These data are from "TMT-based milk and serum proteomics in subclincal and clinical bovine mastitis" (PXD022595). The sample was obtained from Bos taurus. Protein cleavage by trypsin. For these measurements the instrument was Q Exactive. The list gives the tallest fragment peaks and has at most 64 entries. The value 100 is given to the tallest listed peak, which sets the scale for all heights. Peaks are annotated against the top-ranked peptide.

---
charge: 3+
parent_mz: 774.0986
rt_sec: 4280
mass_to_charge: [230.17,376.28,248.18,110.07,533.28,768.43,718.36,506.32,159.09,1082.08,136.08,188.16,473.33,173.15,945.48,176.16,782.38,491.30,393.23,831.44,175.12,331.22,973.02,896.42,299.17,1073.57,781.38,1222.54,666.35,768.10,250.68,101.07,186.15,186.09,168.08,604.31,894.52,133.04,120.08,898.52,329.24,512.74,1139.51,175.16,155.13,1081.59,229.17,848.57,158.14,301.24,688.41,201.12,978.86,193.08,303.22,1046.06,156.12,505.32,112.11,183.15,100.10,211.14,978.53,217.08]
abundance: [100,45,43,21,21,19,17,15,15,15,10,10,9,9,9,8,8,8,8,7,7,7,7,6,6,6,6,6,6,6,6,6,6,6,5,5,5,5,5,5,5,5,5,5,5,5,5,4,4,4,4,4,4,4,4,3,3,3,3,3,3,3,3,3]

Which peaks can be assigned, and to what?
Imm-W 159.09, cleaved tag 230.17, internal ANI 299.17, a1 303.22, b1 331.22, y1 376.28, y2 491.30, b3 533.28, b4 604.31, y7++ 688.41, b5 718.36, parent-H2O+++ 768.10, parent-NH3+++ 768.43, b6 831.44, y3 848.57, y11++ 894.52, b7 945.48, b13++ 973.02

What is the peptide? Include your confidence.
(tmt)-TSDANINWNNLK(tmt)DK(tmt) [near certain, 99%]

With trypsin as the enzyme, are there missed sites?
Yes; the enzyme missed 1, after K12.

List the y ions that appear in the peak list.
y1, y2, y3, y7 and y11.

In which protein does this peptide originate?
Serotransferrin (TF, Q29443), residues 457 to 470.

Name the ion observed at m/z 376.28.
The peak at m/z 376.28 is the ion y1, which here means the last residue (K), charge 1+.